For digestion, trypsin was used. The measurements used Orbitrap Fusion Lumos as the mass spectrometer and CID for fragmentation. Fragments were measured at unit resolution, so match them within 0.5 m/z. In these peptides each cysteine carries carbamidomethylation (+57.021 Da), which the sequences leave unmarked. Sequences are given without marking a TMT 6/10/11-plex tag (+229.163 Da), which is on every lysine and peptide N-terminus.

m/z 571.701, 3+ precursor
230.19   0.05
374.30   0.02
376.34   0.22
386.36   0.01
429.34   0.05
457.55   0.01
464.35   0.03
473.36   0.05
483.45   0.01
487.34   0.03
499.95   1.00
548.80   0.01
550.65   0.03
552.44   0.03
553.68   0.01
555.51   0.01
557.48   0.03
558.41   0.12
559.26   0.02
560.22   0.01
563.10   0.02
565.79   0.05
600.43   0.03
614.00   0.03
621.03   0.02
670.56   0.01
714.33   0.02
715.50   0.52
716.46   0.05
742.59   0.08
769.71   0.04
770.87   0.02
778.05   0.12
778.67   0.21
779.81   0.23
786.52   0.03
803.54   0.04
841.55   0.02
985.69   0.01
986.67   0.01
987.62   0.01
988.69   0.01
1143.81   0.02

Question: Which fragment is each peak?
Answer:
- y1 +K, 376.34
- y2 +P, 473.36
- y4++ +KP, 464.35
- y5++ +A, 499.95
- y6++ +D, 557.48
- y7++ +L, 614.00
- y9++ +SI, 714.33
- b2 +GS, 374.30
- b3 +I, 487.34
- b4 +L, 600.43
- b5 +D, 715.50
- b6 +A, 786.52
- b7 +K, 1143.81
- y3-H2O, 552.44
- precursor-H2O+++, 565.79
- b5 M+1, 716.46

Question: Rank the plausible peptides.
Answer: GSILDAKPPK - almost certain, 99%

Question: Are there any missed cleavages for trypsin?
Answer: Count: 0.

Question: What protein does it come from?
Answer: HMG box transcription factor BBX (BBX, Q8WY36), residues 519 to 528.

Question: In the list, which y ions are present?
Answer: y1, y2, y4, y5, y6, y7 and y9.

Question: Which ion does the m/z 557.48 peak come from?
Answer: The ion at m/z 557.48 is y6++, corresponding to the last 6 residues (DAKPPK), charge 2+.